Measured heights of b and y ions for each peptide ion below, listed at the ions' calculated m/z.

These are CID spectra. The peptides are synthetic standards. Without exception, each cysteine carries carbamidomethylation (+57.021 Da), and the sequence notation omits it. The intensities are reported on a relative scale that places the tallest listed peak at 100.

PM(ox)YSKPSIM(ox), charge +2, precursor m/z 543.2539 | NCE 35
166.053 10 y1
245.095 43 b2
279.137 6 y2
366.169 1 y3
404.189 1 b7++
408.159 14 b3
421.210 2 y7++
460.731 17 b8++
463.222 43 y4
495.191 23 b4
591.317 9 y5
623.286 15 b5
678.349 29 y6
807.371 3 b7
841.412 100 y7
920.455 22 b8
988.448 9 y8

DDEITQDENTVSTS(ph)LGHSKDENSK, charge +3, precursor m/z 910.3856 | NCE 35
360.104 16 b3
360.680 3 y6++
473.188 11 b4
477.230 2 y4
501.236 3 y9++
557.778 4 y10++
574.235 6 b5
592.257 4 y5
641.277 3 y11++
691.801 1 y12++
702.294 3 b6
720.352 2 y6
735.317 20 y13++
784.851 5 y14++
807.384 3 y7
817.321 3 b7
835.375 4 y15++
892.397 12 y16++
956.918 11 y17++
1001.465 1 y9
1005.402 4 b18++
1014.431 30 y18++
1069.450 14 b19++
1078.461 10 y19++
1114.549 1 y10
1126.963 2 b20++
1128.984 100 y20++
1161.454 2 b10
1185.526 10 y21++
1260.523 2 b11

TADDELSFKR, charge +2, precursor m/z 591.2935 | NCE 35
173.092 7 b2
175.119 8 y1
288.119 16 b3
303.214 10 y2
325.703 5 y5++
390.224 11 y6++
403.146 20 b4
447.738 55 y7++
450.282 24 y3
504.238 5 b9++
505.251 100 y8++
532.189 16 b5
537.314 85 y4
540.770 36 y9++
645.273 6 b6
650.398 61 y5
732.305 3 b7
779.441 58 y6
879.373 2 b8
894.468 34 y7
1007.468 3 b9
1009.495 56 y8
1080.532 2 y9

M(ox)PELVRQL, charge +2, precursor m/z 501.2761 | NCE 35
245.095 40 b2
258.169 2 y4++
260.160 20 y2
371.699 2 b6++
374.138 30 b3
379.232 10 y6++
416.262 100 y3
427.758 95 y7++
435.729 92 b7++
487.222 48 b4
515.330 80 y4
586.291 27 b5
628.414 62 y5
742.392 20 b6
757.457 55 y6
854.509 18 y7
870.450 12 b7

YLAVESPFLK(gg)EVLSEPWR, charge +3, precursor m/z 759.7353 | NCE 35
277.155 23 b2
348.192 15 b3
447.260 9 b4
458.251 26 y3
576.303 10 b5
587.294 15 y4
629.333 5 y9++
631.843 7 b10++
663.335 7 b6
674.326 36 y5
685.875 3 y10++
696.364 10 b11++
745.898 6 b12++
787.410 26 y6
802.440 7 b13++
807.936 13 y12++
845.956 5 b14++
851.452 21 y13++
886.478 9 y7
907.456 12 b8
910.477 7 b15++
915.973 40 y14++
965.507 25 y15++
1001.026 100 y16++
1015.521 4 y8
1020.540 6 b9
1057.568 4 y17++
1257.659 2 y9
1262.678 4 b10

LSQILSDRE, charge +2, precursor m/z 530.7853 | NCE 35
201.123 5 b2
304.162 7 y2
310.156 4 y5++
329.182 24 b3
419.188 21 y3
430.727 35 y7++
442.266 44 b4
457.259 15 b8++
474.243 4 y8++
506.221 100 y4
555.350 37 b5
619.305 89 y5
642.382 8 b6
732.389 47 y6
757.409 3 b7
860.447 12 y7
913.510 12 b8
947.479 4 y8

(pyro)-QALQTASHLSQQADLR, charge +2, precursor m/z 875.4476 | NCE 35
288.203 53 y2
296.160 3 b3
403.230 5 y3
424.219 6 b4
474.267 6 y4
510.759 1 b10++
525.267 14 b5
534.283 4 y9++
577.799 2 y10++
596.304 3 b6
602.326 15 y5
613.318 4 y11++
638.818 1 b12++
663.842 12 y12++
683.336 5 b7
727.871 6 y13++
730.384 17 y6
731.850 3 b14++
784.413 10 y14++
817.416 100 y7
819.932 2 y15++
820.395 28 b8
930.500 60 y8
933.479 44 b9
1020.511 14 b10
1067.559 55 y9
1148.569 11 b11
1154.591 73 y10
1225.628 27 y11
1276.628 13 b12
1326.676 16 y12
1347.665 10 b13
1462.692 77 b14
1575.776 8 b15

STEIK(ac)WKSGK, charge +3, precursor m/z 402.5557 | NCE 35
189.087 11 b2
291.166 2 y3
303.174 1 y5++
318.130 1 b3
388.227 5 y6++
444.769 17 y7++
509.290 100 y8++
530.277 1 b9++
559.814 9 y9++

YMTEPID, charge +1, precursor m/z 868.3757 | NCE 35
295.111 4 b2
344.182 100 y3
396.159 5 b3
473.224 7 y4
525.201 21 b4
574.272 12 y5
622.254 8 b5
705.312 3 y6
735.338 39 b6